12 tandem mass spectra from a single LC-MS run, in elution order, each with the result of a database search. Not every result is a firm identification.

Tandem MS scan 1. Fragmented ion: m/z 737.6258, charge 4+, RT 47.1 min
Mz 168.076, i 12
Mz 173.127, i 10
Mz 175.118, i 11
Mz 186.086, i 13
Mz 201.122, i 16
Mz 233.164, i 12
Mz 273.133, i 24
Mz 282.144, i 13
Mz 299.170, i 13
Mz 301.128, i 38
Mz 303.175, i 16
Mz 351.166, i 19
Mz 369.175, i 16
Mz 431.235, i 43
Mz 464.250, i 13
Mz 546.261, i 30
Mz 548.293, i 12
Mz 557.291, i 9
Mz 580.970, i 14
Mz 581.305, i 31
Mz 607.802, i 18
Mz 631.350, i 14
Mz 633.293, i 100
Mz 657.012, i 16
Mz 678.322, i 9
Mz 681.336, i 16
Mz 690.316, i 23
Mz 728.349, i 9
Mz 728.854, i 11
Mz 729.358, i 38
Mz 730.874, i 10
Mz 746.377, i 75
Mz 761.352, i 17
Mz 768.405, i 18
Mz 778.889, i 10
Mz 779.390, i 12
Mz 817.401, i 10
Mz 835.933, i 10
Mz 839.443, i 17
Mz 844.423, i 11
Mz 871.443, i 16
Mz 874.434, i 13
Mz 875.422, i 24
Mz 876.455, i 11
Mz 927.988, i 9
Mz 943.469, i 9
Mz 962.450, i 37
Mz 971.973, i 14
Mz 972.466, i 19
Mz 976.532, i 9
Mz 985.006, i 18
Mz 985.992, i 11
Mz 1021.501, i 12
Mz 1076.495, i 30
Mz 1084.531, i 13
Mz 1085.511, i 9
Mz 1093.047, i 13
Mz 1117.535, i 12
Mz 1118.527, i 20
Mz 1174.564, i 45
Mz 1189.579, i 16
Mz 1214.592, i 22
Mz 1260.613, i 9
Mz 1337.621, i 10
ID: no confident match

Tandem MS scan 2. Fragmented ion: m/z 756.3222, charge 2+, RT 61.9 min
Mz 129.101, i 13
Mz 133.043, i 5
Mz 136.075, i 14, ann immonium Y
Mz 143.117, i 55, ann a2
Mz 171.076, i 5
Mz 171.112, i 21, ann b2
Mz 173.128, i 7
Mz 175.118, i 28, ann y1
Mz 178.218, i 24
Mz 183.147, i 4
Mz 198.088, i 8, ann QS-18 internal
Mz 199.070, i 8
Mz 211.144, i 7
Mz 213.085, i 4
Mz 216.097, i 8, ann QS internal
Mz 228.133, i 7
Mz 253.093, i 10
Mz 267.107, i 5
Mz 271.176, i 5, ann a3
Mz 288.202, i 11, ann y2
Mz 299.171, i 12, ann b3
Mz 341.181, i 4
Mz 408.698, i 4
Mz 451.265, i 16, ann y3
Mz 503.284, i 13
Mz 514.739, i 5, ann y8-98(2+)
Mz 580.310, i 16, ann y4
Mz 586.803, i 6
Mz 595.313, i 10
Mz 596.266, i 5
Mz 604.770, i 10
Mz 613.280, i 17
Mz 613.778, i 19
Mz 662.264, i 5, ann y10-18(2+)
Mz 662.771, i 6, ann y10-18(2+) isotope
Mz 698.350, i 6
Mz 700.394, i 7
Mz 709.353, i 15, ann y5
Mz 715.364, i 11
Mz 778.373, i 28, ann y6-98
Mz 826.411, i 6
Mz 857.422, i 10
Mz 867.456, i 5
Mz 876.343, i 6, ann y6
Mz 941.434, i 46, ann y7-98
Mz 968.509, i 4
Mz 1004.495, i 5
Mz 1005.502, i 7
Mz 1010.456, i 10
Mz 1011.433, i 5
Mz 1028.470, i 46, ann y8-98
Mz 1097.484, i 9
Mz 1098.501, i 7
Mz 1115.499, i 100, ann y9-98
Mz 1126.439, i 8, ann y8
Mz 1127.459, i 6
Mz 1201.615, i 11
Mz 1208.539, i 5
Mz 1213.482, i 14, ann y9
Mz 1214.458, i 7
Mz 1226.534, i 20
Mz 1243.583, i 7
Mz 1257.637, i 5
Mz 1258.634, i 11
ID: GLQSSYS[Phospho]EEYLR - 0.99
Molecular formula: C62H95N16O26P; Precursor error: -2.8 ppm; Backbone bonds with an ion: 9 of 11; Species: Homo sapiens

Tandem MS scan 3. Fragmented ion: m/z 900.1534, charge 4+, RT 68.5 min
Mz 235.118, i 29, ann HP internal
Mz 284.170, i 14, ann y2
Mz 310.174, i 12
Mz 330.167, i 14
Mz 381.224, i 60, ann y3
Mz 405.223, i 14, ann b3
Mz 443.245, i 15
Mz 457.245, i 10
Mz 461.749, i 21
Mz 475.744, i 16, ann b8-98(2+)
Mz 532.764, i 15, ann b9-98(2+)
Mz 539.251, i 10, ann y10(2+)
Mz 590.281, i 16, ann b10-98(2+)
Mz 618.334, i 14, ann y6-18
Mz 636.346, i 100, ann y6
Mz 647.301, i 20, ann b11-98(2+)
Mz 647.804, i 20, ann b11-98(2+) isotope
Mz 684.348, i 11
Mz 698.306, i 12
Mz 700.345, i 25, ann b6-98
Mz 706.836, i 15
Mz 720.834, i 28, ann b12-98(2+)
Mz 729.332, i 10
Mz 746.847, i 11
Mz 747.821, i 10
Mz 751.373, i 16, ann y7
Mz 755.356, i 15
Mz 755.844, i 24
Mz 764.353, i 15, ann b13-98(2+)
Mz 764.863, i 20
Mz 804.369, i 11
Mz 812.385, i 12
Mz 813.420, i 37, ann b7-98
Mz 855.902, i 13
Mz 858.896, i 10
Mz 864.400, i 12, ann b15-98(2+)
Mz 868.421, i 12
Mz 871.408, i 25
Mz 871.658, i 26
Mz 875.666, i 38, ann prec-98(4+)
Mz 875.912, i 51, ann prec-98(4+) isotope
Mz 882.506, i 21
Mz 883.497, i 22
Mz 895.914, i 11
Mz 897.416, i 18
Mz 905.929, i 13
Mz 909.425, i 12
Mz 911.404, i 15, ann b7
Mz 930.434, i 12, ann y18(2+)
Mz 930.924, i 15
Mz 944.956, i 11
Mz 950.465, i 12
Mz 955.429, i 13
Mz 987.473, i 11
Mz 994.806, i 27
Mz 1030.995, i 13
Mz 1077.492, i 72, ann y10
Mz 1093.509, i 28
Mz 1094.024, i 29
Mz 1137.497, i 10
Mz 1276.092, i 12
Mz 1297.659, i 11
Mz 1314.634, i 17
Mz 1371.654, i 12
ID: FRTPS[Phospho]ELHNDNFSLSTIAEGSHPNDDPSAPHK - 0.90
Molecular formula: C151H226N45O56P; Precursor error: -3.1 ppm; Backbone bonds with an ion: 8 of 31

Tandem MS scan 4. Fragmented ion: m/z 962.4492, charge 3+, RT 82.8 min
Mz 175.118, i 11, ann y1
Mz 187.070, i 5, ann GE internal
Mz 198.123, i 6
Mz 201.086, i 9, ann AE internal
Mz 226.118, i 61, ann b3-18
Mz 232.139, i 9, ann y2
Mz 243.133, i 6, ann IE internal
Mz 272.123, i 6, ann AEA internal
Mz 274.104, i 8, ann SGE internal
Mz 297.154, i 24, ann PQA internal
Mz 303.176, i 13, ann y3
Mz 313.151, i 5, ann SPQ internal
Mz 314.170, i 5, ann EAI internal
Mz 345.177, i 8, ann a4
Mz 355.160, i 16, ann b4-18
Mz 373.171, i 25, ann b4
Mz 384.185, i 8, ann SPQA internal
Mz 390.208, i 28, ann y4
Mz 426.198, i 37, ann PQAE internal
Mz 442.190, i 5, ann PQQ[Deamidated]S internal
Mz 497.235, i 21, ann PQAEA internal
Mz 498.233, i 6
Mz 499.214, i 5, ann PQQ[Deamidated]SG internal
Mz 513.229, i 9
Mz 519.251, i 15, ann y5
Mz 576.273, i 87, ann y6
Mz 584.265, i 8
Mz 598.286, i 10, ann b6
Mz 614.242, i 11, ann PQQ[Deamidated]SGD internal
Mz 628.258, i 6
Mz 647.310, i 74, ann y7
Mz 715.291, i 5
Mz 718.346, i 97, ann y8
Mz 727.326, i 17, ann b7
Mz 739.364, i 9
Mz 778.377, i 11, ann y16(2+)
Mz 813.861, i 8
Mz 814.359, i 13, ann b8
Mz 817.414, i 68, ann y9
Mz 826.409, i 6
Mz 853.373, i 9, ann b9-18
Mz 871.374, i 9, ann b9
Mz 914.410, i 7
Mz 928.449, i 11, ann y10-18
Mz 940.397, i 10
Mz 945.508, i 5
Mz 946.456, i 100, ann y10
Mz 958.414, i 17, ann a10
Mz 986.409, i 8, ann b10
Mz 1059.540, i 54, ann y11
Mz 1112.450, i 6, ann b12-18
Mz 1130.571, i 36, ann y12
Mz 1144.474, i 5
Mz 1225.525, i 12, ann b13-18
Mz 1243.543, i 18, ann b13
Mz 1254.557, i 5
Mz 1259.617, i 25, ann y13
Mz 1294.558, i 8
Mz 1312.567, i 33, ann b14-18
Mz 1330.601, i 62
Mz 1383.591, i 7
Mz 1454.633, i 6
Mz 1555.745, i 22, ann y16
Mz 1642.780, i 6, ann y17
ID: VSGEPQQ[Deamidated]SGDGSLSPQAEAIEVAAGESAGR - 0.80 / VSGEPQ[Deamidated]QSGDGSLSPQAEAIEVAAGESAGR - 0.20
Species: Homo sapiens

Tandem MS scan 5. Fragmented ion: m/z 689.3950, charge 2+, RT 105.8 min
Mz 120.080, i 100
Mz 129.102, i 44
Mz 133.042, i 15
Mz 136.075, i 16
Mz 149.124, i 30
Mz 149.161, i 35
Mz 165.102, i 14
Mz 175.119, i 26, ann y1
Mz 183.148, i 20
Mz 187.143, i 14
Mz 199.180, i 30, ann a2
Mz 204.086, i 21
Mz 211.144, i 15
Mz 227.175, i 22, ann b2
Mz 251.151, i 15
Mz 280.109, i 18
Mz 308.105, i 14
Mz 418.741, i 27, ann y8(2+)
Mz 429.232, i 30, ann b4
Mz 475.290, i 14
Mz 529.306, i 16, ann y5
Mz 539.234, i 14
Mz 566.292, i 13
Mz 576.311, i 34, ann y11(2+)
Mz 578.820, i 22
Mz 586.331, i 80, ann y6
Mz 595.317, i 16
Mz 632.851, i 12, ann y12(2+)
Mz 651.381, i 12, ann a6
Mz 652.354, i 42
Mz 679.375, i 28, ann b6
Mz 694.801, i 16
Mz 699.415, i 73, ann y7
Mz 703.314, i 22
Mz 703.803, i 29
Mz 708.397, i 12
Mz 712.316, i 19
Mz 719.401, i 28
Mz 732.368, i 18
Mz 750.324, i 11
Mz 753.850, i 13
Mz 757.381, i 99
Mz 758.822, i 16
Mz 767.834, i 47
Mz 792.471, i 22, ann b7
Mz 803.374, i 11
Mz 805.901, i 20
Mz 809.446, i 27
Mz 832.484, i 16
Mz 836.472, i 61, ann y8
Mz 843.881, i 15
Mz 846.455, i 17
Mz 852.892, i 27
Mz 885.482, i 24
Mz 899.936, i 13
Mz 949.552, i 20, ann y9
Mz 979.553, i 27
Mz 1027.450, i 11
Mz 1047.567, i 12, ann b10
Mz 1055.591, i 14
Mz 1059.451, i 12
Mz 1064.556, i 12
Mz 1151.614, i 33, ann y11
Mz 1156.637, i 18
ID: LLSDIHLGPTVGR - 0.99
Molecular formula: C61H104N18O18; Precursor error: -1.6 ppm; Backbone bonds with an ion: 9 of 12; Species: Homo sapiens

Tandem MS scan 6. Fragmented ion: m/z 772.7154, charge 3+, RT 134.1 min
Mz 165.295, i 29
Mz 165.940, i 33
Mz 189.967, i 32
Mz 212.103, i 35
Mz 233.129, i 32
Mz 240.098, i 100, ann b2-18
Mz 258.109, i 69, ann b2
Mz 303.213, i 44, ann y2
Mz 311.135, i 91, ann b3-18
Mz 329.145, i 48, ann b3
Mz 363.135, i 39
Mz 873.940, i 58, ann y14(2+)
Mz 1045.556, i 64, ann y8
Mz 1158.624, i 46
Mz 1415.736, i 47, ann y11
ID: EQALQEAMEQLEQ[Deamidated]LELERK - 0.80

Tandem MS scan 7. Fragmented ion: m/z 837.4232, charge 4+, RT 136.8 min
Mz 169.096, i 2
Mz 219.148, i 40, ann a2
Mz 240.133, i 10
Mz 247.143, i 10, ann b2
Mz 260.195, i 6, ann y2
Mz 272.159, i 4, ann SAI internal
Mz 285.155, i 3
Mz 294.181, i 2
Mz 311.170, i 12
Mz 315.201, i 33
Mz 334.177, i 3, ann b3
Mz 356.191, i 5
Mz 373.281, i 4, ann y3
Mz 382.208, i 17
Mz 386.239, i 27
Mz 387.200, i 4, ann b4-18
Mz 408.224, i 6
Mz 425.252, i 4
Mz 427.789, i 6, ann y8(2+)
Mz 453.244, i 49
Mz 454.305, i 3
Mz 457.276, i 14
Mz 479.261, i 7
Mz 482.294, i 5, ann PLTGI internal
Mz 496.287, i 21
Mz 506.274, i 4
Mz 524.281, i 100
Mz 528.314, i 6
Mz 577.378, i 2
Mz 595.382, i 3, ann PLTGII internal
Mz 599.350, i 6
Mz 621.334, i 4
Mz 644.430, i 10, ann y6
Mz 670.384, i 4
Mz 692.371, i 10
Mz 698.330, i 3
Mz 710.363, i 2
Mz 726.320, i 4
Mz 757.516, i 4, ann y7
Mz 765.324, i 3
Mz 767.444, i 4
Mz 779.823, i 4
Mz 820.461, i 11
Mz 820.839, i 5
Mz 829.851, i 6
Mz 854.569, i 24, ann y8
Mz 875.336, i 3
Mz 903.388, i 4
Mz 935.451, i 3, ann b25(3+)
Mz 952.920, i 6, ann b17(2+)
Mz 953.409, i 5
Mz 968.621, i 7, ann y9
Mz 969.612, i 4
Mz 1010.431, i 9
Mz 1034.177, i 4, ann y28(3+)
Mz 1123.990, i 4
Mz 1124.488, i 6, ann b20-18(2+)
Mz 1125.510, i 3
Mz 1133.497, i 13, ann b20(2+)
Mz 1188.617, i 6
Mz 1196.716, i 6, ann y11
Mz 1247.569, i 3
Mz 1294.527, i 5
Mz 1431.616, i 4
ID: FVSAIEGMHPNQED[Dehydrated]HETFVDINPLTGIILK - 0.20 / FVSAIEGMHPNQEDHET[Dehydrated]FVDINPLTGIILK - 0.05

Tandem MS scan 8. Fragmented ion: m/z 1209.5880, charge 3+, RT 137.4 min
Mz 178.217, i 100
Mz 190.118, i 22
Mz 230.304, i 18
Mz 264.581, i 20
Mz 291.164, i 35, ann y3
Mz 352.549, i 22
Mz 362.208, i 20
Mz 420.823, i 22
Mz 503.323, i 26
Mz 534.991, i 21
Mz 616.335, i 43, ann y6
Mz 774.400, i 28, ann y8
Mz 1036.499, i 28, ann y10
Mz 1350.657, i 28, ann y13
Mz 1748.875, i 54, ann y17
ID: ILSLAC[Carbamidomethyl]SPNGASFVC[Carbamidomethyl]SAAAPSLTSQVDFSAPDIGSK at M+1 - 0.60

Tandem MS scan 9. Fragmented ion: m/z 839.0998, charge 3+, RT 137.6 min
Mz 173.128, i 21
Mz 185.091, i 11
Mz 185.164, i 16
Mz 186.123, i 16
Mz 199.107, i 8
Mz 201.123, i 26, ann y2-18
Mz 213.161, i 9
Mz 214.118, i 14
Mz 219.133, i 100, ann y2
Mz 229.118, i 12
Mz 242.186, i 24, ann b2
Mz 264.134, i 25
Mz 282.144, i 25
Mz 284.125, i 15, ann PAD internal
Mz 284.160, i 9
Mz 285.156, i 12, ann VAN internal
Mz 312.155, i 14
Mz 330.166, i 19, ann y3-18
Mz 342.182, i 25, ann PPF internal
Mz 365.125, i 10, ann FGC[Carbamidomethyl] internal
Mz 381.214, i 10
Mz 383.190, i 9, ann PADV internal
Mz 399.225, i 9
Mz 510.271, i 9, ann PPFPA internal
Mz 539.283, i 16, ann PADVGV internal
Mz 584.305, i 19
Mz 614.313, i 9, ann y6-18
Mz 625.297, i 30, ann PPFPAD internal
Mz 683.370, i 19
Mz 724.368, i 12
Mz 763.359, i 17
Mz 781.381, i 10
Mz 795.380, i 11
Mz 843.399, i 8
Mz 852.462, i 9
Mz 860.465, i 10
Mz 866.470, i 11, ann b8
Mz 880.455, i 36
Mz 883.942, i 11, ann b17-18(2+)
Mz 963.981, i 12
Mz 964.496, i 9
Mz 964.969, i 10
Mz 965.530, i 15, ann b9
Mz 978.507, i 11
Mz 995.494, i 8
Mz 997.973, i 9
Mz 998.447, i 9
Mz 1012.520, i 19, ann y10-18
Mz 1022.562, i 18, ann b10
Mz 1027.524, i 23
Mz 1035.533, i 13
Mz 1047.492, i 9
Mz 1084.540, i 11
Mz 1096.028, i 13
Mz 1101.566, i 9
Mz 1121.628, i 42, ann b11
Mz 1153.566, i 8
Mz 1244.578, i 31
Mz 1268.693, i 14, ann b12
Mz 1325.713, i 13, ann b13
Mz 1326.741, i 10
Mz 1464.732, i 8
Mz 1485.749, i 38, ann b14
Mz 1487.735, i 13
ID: LKPPFPADVGVFGC[Carbamidomethyl]PTTVANVETV - 0.90
Molecular formula: C115H179N27O34S; Precursor error: -2.1 ppm; Backbone bonds with an ion: 9 of 23; Species: Homo sapiens

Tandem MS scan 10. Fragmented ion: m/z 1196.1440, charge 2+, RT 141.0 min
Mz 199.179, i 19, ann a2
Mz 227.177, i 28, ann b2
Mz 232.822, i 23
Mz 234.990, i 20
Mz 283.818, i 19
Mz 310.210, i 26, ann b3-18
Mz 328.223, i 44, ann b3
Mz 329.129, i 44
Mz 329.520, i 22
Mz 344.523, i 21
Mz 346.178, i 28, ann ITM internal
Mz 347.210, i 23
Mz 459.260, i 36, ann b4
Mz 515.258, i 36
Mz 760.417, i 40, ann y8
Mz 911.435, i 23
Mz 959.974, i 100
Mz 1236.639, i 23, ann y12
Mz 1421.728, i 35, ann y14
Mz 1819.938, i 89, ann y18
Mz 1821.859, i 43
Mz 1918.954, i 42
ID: IITMLPTSINAIEAYSGAN[Deamidated]GILK - 0.70

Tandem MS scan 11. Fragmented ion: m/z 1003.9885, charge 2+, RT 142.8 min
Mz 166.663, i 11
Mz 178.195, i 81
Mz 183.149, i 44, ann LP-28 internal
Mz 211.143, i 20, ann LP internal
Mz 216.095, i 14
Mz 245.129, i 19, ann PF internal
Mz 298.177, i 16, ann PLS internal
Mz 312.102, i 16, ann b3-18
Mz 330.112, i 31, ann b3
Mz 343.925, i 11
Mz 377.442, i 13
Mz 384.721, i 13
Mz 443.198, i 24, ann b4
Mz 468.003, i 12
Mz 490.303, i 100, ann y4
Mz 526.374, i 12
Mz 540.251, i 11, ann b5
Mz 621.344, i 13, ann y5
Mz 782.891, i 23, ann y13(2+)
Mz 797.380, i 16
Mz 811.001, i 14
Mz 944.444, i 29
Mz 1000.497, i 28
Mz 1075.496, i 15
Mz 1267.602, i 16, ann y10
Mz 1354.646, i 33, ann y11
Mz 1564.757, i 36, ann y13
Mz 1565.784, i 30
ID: C[Pyro-carbamidomethyl]SVLPLSQNQEFMPFVK - 0.40

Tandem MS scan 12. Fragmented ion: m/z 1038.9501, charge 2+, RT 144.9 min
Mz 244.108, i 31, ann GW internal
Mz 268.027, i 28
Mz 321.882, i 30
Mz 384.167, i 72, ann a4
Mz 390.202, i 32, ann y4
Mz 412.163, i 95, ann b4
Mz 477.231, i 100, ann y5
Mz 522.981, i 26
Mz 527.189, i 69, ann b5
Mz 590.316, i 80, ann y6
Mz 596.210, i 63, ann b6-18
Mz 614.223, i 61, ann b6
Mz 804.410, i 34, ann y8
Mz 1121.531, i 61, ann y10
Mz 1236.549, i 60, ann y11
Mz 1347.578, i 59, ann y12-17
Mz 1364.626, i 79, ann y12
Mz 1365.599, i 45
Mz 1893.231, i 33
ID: [Glu->pyro-Glu]-EGGWDSVQDWMDVLSGGEK - 0.75

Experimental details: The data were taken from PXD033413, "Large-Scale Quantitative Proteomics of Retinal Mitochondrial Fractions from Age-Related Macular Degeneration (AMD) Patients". Species sampled: Homo sapiens. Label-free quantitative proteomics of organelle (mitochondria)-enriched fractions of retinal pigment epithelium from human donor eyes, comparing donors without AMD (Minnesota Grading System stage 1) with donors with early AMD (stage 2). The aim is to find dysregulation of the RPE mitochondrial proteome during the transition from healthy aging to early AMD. Sample details: material: retinal pigment epithelium, organelle-enriched fraction; clinical group: early AMD (Minnesota Grading System stage 2). The proteins had been digested by trypsin. The spectra were recorded on Orbitrap Fusion Lumos.